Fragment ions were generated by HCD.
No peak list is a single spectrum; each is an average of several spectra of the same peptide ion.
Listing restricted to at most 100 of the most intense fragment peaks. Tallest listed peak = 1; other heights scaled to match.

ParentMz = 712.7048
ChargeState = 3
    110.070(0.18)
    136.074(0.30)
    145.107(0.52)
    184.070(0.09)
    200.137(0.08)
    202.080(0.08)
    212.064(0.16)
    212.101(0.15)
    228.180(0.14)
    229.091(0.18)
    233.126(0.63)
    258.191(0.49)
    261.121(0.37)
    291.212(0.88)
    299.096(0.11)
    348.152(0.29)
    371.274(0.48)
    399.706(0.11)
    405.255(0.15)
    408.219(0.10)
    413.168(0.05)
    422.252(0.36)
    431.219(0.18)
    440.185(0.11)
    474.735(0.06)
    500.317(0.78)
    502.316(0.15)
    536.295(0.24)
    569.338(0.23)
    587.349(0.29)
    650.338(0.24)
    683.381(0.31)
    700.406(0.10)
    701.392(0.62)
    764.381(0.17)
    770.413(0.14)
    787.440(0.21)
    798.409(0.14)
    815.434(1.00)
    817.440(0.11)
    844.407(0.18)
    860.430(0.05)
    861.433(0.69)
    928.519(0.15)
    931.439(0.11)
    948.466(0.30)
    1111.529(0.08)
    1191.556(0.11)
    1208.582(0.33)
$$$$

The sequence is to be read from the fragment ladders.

Precursor at m/z 712.7048 and 3+, hence neutral mass 2135.093 Da.

The y ions, taken from the C-terminus, build up from water plus a proton (19.018):
y1 291.212: +272.194 = K(+144.10)
y2 422.252: +131.040 = M
y3 536.295: +114.043 = N
y4 650.338: +114.043 = N
y5 764.381: +114.043 = N
y6 861.433: +97.052 = P
y7 948.466: +87.033 = S
y8 1111.529: +163.063 = Y
y9 1208.582: +97.053 = P
Spacing between the final y ion and MH+: 927.52 = a gap (residues unknown)

b series, read from the N-terminus, beginning at a proton (1.007):
b1 258.191: +257.184 = L/I with the terminal +144.10
b2 371.274: +113.083 = L/I
b3 500.317: +129.043 = E
b4 587.349: +87.032 = S
b5 701.392: +114.043 = N
b6 815.434: +114.042 = N
b7 928.519: +113.085 = L/I

(+144.10)-IIESNNIPYSPNNNMK(+144.10), calculated mass 2135.092 Da, is the peptide that was matched. The mass differences alone cannot distinguish L from I.

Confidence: confident
Fragment assignments: y1+ +K(+144.10) = 291.212, y2+ +M = 422.252, y3+ +N = 536.295, y4+ +N = 650.338, y5+ +N = 764.381, y6+ +P = 861.433, y6++ = 431.219, y7+ +S = 948.466, y7++ = 474.735, y8+ +Y = 1111.529, y9+ +P = 1208.582, b1+ +(+144.10)-I = 258.191, b2+ +I = 371.274, b3+ +E = 500.317, b4+ +S = 587.349, b5+ +N = 701.392, b6+ +N = 815.434, b7+ +I = 928.519, y6-NH3+ = 844.407, y7-NH3+ = 931.439, y9-NH3+ = 1191.556, b4-H2O+ = 569.338, b5-H2O+ = 683.381, b6-NH3+ = 798.409, a6+ = 787.440, SN-H2O internal = 184.070, SN internal = 202.080, PN internal = 212.101, NN internal = 229.091, PY-CO internal = 233.126, PY internal = 261.121, PYS internal = 348.152, PNNN internal = 440.185, immonium Y = 136.074, intact tag = 145.107